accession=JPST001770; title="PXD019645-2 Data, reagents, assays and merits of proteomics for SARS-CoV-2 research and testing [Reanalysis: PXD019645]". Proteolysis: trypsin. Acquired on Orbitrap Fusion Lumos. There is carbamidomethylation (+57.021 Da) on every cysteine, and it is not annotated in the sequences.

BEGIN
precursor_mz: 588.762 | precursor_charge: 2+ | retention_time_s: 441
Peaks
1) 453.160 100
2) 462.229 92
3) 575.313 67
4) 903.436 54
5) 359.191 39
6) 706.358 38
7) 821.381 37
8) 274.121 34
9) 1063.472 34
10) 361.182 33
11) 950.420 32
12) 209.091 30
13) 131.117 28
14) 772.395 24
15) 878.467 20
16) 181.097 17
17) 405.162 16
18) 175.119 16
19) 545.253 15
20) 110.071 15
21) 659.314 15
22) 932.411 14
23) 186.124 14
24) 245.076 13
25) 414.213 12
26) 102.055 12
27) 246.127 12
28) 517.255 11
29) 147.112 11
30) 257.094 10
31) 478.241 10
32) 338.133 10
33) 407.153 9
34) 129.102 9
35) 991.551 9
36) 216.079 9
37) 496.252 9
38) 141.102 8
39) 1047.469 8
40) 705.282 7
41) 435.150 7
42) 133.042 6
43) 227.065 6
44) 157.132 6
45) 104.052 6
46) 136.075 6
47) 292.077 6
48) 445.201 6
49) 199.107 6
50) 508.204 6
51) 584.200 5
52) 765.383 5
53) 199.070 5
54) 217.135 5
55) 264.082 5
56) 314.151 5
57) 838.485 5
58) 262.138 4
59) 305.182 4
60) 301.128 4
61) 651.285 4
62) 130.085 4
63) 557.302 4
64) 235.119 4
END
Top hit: EPEDMITGER
Certainty: 99%
Molecular formula: C47H77N13O20S
Matched intensity: 50%
Cleavages seen: 8 of 9
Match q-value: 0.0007
Observed mass: 1175.509 Da
Stretches of unproven order: G8-E9
Explained peaks: [(453.160, "b4-H2O"), (462.229, "y4"), (575.313, "y5"), (706.358, "y6"), (821.381, "y7"), (361.182, "y3"), (950.420, "y8"), (209.091, "b2-H2O"), (175.119, "y1"), (932.411, "y8-H2O"), (245.076, "internal-ED"), (102.055, "a1"), (338.133, "b3-H2O"), (1047.469, "y9"), (227.065, "internal-ED-H2O"), (104.052, "imm. M"), (445.201, "y4-NH3"), (199.107, "a2"), (584.200, "b5-H2O"), (557.302, "y5-H2O")]